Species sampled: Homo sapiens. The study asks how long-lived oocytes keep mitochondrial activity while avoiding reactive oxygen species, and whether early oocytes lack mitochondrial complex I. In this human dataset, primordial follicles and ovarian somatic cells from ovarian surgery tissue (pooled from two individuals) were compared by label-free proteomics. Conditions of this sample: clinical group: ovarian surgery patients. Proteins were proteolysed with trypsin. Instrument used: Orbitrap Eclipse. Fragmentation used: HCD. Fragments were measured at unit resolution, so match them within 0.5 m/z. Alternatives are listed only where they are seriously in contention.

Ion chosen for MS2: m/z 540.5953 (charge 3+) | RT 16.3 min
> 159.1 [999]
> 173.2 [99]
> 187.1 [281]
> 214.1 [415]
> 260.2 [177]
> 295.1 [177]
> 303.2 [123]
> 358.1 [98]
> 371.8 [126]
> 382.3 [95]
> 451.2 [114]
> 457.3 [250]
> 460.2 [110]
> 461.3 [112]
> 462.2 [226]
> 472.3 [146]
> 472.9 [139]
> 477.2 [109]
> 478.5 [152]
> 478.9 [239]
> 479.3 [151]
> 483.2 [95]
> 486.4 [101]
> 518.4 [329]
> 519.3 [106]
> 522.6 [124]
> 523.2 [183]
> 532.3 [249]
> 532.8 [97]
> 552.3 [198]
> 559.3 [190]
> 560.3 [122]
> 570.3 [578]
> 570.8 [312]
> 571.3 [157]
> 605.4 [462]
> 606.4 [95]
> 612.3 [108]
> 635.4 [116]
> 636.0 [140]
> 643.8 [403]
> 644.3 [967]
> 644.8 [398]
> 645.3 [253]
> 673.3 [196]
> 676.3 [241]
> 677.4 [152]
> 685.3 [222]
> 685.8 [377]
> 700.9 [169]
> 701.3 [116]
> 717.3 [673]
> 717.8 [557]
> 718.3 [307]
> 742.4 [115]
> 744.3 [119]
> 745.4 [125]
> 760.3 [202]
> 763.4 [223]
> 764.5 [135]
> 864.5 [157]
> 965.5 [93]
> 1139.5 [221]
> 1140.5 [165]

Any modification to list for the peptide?
Yes. What should be reported: oxidation on M4.

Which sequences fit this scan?
SVFM[Oxidation]SSTTSASGTGRK
Chance of being right: 0.99

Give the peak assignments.
159.1 [a_2], 717.3 [y_14^2+], 570.3 [y_12^2+], 605.4 [y_6], 643.8 [y_13^2+], 518.4 [y_5], 187.1 [b_2], 676.3 [y_7], 478.9 [y_14^3+], 763.4 [y_8], 1139.5 [y_12], 1140.5 [y_12 isotope], 864.5 [y_9], 472.9 [b_9^2+], 764.5 [y_8 isotope], 303.2 [y_2], 461.3 [y_4], 519.3 [y_5 isotope], 483.2 [y_10^2+], 382.3 [y_8^2+], 606.4 [y_6 isotope], 965.5 [y_10]

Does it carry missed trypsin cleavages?
Yes, 1; the enzyme did not cut after R15.

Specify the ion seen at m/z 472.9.
m/z 472.9 represents b_9^2+, namely the first 9 residues (SVFMSSTTS), charge 2+.

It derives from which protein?
E3 UFM1-protein ligase 1 (UFL1, O94874), residues 519 to 534.

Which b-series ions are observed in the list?
b2 and b9.